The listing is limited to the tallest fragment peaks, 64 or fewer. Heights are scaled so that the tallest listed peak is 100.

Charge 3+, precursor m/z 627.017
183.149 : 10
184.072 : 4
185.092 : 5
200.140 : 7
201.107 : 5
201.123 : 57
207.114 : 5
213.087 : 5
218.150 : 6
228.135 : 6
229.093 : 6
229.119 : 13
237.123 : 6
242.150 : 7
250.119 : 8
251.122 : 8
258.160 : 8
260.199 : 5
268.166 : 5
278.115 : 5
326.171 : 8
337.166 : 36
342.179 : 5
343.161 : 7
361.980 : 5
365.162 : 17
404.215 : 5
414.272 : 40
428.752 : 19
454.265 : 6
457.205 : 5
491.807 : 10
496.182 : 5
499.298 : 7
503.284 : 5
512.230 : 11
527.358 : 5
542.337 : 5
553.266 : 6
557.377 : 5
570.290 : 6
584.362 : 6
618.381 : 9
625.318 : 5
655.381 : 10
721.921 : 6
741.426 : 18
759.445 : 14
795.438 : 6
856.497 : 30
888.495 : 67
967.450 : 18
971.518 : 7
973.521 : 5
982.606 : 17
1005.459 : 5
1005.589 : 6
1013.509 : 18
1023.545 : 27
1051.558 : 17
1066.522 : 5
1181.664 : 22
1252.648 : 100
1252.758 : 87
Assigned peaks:
a2+	201.123
b2+	229.119
y2+	260.199
IPG internal	268.166
PID internal	326.171
LNN internal	342.179
b3+	343.161
y4+	414.272
y8++	428.752
KPID internal	454.265
b4+	457.205
y5+	527.358
b5-NH3+	553.266
b5+	570.290
y12++	655.381
y7-H2O+	741.426
y7+	759.445
b7+	795.438
y8+	856.497
y9+	971.518
b9+	1023.545
y11+	1181.664
Suggested sequence: DLNNIKPIDPMTIPGLK
Certainty: confident, 99%
Explained intensity: 35%
Bonds covered: 12 of 16
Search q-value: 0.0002
Taxon: Saccharomyces cerevisiae
Observed mass: 1878.029 Da
Order taken from the database: D1-L2, M11-T12, P14-G15, L16-K17

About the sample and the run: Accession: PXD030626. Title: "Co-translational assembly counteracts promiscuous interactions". Taxonomy: Saccharomyces cerevisiae. Protease: trypsin. Instrument | Orbitrap Fusion Lumos. Fragments with a clear isotope pattern were recalculated as singly charged ions.